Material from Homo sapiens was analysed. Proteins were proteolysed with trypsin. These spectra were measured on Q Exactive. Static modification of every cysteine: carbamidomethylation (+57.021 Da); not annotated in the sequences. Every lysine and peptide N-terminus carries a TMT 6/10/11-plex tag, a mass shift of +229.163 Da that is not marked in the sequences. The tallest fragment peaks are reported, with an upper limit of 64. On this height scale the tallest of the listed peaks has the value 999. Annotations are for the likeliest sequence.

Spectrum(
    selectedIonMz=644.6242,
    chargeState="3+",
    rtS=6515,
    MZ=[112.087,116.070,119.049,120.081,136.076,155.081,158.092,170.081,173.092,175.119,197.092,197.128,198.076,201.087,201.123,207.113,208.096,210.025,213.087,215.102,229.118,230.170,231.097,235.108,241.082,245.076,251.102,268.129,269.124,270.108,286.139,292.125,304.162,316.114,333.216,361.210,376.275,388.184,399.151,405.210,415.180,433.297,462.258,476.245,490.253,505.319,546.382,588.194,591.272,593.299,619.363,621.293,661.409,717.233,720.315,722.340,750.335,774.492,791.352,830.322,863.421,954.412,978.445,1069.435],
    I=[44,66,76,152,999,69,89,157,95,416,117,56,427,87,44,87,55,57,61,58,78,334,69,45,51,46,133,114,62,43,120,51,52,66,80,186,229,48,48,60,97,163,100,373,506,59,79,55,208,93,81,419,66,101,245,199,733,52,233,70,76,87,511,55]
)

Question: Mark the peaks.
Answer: y1+ at 175.119; y2+ at 304.162; y3+ at 405.210; y4+ at 476.245; y5+ at 591.272; y6+ at 720.315; y7+ at 791.352; y8+ at 954.412; y9+ at 1069.435; b1+ at 361.210; b2+ at 490.253; b3+ at 621.293; b4+ at 750.335; b5+ at 863.421; b6+ at 978.445; y1-NH3+ at 158.092; y3-NH3+ at 388.184; a1+ at 333.216; a2+ at 462.258; a3+ at 593.299; a4+ at 722.340; internal AT-H2O at 155.081; internal AT at 173.092; internal AE at 201.087; internal LD-CO at 201.123; internal YA-CO at 207.113; internal TE-H2O at 213.087; internal LD at 229.118; internal TE at 231.097; internal YA at 235.108; internal ED at 245.076; internal AED at 316.114; imm. R-NH3 at 112.087; imm. Y at 136.076; tag ion at 230.170

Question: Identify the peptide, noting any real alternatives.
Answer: MEMELDYAEDATER
How sure: 99%
Also possible: none

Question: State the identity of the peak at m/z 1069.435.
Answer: m/z 1069.435 is assigned as y9+, that is, the last 9 residues (DYAEDATER), charge 1+.

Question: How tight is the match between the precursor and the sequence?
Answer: m/z (calc) = 644.6237; error = +0.8 ppm.

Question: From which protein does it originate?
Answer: G patch domain-containing protein 8 (GPATCH8, Q9UKJ3), residues 84 to 97.